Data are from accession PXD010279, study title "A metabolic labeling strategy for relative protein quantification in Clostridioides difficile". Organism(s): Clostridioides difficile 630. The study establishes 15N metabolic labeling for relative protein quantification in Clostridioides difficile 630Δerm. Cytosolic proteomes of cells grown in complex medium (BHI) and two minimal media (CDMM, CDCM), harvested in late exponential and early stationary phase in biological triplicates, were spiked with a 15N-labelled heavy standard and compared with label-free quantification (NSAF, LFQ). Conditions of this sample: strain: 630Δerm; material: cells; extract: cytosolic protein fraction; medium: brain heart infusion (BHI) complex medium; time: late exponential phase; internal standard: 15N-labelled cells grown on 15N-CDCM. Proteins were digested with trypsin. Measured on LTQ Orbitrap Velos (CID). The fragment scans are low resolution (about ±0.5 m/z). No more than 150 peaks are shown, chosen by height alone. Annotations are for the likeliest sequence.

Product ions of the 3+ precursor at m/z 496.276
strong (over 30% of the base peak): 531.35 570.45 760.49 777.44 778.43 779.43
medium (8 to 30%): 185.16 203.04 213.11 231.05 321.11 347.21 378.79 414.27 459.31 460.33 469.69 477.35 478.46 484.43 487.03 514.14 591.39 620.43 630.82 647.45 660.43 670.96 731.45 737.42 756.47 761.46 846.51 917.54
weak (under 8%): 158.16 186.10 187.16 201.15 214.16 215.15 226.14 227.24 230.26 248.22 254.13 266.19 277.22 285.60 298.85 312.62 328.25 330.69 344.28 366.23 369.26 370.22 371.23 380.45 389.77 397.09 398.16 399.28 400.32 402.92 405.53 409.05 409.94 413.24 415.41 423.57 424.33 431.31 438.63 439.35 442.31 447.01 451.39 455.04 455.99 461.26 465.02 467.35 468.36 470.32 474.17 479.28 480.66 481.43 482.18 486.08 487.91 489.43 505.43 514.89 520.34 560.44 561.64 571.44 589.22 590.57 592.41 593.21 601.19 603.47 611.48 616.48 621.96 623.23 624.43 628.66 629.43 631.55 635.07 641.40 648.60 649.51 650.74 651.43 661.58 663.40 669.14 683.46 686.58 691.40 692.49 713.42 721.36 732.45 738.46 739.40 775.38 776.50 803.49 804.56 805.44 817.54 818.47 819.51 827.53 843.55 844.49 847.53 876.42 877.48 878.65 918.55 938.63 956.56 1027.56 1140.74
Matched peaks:
248.22,y(2)
347.21,y(3)
460.33,y(4)
531.35,y(5)
660.43,y(6)
731.45,y(7)
846.51,y(8)
917.54,y(9)
459.31,y(9)++
630.82,y(12)++
328.25,b(3)
570.45,b(5)
641.40,b(6)
756.47,b(7)
378.79,b(7)++
827.53,b(8)
956.56,b(9)
1027.56,b(10)
620.43,b(12)++
670.96,b(13)++
469.69,b(9)-H2O++
414.27,b(8)++ or a(4)
461.26,y(4) 13C
571.44,b(5) 13C
661.58,y(6) 13C
732.45,y(7) 13C
847.53,y(8) 13C
918.55,y(9) 13C
Possible sequences:
* IITNQADAEAIVTK | very strong, 99%
Theoretical neutral mass: 1485.8039 Da
Intensity explained: 29%
Bond coverage: 11 of 13
Organism: Clostridioides difficile
Precursor neutral mass: 1485.806 Da
Order not fixed by the main ion series: N4-Q5